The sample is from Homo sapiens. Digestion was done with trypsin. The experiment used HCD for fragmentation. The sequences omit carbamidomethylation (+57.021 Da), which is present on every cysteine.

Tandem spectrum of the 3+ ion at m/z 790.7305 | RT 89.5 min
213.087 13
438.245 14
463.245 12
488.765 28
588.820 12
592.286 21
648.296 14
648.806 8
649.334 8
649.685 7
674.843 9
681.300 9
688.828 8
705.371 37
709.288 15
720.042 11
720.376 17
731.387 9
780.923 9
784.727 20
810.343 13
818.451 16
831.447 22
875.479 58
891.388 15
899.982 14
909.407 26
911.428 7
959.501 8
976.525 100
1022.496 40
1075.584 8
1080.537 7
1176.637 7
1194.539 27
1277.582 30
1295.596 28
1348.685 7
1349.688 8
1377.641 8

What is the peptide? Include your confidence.
[Gln->pyro-Glu]-QTPDFHTVIGDTVTGLLERCK
Reliability: 99%

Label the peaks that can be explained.
- y8, 976.525
- y7, 875.479
- b9, 1022.496
- y5, 705.371
- b12-H2O, 1277.582
- b12, 1295.596
- y8^2, 488.765
- b11, 1194.539
- b8, 909.407
- y15^2, 831.447
- y4, 592.286
- precursor-H2O^3, 784.727
- y6, 818.451
- b6, 709.288
- b8-H2O, 891.388
- y7^2, 438.245
- y16^2, 899.982
- b12^2, 648.296
- b7, 810.343
- b2, 213.087
- y3, 463.245
- y10^2, 588.820
- y13^2, 731.387
- a6, 681.300
- y12^2, 674.843
- y14^2, 780.923
- y12 13C, 1349.688
- y8-NH3, 959.501
- y9, 1075.584
- b13-H2O^2, 688.828
- b13-NH3, 1377.641
- y12, 1348.685
- y10, 1176.637

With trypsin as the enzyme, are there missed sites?
It contains 1, located after R19.

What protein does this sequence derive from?
Nucleolar protein 11 (NOL11, Q9H8H0), residues 425 to 445.

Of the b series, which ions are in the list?
b2, b6, b7, b8, b9, b11 and b12.

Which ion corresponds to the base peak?
Ion: y8. m/z: 976.525. Corresponds to the last 8 residues (TGLLERCK), charge 1+.